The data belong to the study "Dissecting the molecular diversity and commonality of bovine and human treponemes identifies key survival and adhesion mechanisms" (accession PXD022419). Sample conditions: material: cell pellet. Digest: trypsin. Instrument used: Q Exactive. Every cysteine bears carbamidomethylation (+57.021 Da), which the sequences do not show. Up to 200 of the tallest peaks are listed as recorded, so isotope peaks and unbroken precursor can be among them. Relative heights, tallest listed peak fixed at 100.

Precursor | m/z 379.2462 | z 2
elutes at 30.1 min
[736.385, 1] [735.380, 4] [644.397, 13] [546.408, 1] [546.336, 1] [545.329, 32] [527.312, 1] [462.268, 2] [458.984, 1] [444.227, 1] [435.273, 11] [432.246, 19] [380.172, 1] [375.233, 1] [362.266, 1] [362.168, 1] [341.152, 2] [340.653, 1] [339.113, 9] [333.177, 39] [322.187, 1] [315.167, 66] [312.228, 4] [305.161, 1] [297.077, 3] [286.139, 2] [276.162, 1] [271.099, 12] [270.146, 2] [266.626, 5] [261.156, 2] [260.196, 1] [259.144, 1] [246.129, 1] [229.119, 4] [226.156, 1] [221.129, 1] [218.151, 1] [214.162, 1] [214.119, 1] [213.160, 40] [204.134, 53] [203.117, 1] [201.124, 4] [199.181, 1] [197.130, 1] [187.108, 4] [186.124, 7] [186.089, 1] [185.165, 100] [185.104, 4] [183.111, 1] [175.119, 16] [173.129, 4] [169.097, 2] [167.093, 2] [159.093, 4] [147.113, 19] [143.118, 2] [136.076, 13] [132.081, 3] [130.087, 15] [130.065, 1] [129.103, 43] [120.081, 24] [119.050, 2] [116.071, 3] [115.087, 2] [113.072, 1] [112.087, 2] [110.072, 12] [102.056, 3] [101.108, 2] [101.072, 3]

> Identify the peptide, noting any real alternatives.
IVLVEGK, 99%

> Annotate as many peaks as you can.
Imm-K (101.108), Imm-E (102.056), y1-H2O (129.103), y1-NH3 (130.087), y1 (147.113), a2 (185.165), y2-H2O (186.124), y2-NH3 (187.108), VE-CO internal (201.124), y2 (204.134), b2 (213.160), b2 iso1 (214.162), VE internal (229.119), VEG internal (286.139), VLV internal (312.228), y3-H2O (315.167), y3 (333.177), y4 (432.246), y5 (545.329), y5 iso1 (546.336), y6 (644.397)